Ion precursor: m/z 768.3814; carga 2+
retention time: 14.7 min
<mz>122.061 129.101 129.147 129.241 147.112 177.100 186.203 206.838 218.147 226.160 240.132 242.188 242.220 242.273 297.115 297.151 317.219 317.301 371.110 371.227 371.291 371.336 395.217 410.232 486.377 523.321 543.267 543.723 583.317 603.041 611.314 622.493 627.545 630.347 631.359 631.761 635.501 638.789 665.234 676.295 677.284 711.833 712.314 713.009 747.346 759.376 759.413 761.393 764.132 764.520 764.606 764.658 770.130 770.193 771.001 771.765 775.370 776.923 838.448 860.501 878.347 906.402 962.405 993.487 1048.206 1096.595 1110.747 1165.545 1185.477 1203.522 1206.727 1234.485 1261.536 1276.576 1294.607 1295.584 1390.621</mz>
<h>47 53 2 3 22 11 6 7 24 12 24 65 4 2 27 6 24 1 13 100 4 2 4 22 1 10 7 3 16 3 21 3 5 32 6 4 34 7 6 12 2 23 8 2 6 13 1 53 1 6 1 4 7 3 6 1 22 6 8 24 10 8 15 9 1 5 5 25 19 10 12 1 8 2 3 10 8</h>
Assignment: LKEGDTMMGQQVAK, probability 0.99
Chemical formula: C63H110N18O22S2 | Monoisotopic mass: 1534.7483 Da | Bond coverage: 9 of 13 | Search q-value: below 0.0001 | Taxon: Homo sapiens
What each peak is:
147.112: y1
218.147: y2
317.219: y3
630.347: y6
761.393: y7
993.487: y9
1165.545: y11
711.833: y13^2
242.188: b2
371.227: b3
543.267: b5
775.370: b7
906.402: b8
129.101: y1-18
1276.576: y12-18
638.789: y12-18^2
410.232: b4-18
759.376: p-18^2

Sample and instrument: Organism of origin: Homo sapiens. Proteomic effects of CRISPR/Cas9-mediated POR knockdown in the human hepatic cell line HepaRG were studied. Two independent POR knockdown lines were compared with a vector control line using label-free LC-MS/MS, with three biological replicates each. Sample details: strain: HepaRG; material: differentiated HepaRG cells. The sample was digested using trypsin. For these measurements the instrument was 6550 iFunnel Q-TOF LC/MS.